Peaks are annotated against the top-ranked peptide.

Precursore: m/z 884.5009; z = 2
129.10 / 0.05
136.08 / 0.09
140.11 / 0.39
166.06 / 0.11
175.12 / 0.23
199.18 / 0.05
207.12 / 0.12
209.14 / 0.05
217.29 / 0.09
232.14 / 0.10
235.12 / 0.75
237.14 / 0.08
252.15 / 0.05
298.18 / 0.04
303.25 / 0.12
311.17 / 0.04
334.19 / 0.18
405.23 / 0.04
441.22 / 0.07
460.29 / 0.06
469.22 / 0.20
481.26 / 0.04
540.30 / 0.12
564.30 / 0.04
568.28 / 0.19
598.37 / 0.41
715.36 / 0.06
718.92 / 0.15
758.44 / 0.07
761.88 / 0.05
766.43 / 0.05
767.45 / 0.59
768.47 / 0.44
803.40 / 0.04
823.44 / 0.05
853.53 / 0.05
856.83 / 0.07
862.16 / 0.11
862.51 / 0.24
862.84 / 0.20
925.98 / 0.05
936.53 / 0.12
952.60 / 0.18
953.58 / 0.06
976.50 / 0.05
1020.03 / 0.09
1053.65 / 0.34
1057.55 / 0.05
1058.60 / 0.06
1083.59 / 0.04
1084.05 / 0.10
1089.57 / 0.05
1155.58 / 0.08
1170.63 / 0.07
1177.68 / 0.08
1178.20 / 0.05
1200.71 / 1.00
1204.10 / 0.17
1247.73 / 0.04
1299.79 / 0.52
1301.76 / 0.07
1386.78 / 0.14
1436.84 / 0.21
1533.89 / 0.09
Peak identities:
1200.71	y10
235.12	internal-PH
767.45	y13++
1299.79	y11
768.47	y7
598.37	y5
1053.65	y9
175.12	y1
1436.84	y12
469.22	b4
568.28	b5
334.19	internal-PHV
952.60	y8
718.92	y12++
540.30	a5
207.12	internal-PH-CO
136.08	imm. Y
1533.89	y13
237.14	internal-HV
1170.63	b10
758.44	y13-H2O++
441.22	a4
715.36	b6
1057.55	b9
209.14	internal-HV-CO
481.26	internal-PHVF
311.17	internal-PNV
Proposed sequence: AYPHVFTK(prop)GIPNVLR
Confidence in the match: 90%
Alternative assignments: nothing close
Theoretical neutral mass: 1766.9832 Da | Precursor mass error: +2.3 ppm | Share of listed intensity explained: 66% | Protein match: Cytochrome b-c1 complex subunit 8 (UQCRQ, O14949) | Residues: 26-40 | Stretches of unproven order: A1-Y2, P11-L14

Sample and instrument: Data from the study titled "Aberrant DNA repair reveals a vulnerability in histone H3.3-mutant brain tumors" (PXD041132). The specimen is from Homo sapiens. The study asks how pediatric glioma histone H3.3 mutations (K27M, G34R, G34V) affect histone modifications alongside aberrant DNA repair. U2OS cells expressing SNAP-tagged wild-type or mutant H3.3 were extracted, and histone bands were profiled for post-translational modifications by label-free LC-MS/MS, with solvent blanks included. Enzymatic digestion was performed using trypsin. MS instrument: Q Exactive HF | fragmentation: HCD.